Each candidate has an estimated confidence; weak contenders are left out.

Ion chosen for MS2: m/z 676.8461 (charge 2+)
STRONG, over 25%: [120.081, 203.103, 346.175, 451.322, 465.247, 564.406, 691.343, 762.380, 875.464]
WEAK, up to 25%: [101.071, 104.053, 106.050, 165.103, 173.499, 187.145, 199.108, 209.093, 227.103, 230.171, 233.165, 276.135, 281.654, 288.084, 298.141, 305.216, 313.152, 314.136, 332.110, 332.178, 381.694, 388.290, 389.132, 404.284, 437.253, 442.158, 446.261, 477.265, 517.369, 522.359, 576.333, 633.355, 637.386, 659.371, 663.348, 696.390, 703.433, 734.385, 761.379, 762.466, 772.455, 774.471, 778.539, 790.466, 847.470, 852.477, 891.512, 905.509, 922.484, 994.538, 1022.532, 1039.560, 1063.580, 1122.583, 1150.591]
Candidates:
1) [TMTpro]-C[Carbamidomethyl]PEALFQPS, probability 65%
2) [TMTpro]-C[Carbamidomethyl]PEAIFQPS, probability 30%
The I/L forms fit the peaks equally well.
Annotated peaks, assuming the first: 101.07 imm. Q | 106.05 y1 | 120.08 imm. F | 199.11 int PE-CO | 203.10 y2 | 209.09 int PE-H2O | 227.10 int PE | 276.14 int FQ | 298.14 int PEA | 305.22 tag ion | 313.15 y3-H2O | 314.14 y3-NH3 | 437.25 a1 | 465.25 b1 | 663.35 a3 | 691.34 b3 | 734.39 a4 | 762.38 b4 | 847.47 a5 | 875.46 b5 | 994.54 a6 | 1022.53 b6 | 1150.59 b7

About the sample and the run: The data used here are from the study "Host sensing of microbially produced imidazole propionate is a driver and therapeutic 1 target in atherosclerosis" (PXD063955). Material from Mus musculus was analysed. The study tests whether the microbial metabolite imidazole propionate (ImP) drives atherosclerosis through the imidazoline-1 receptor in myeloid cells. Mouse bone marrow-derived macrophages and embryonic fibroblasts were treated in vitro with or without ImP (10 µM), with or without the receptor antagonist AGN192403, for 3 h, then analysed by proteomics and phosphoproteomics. The peptides come from proteins digested with trypsin. Acquisition details: instrument Orbitrap Fusion, fragmentation HCD.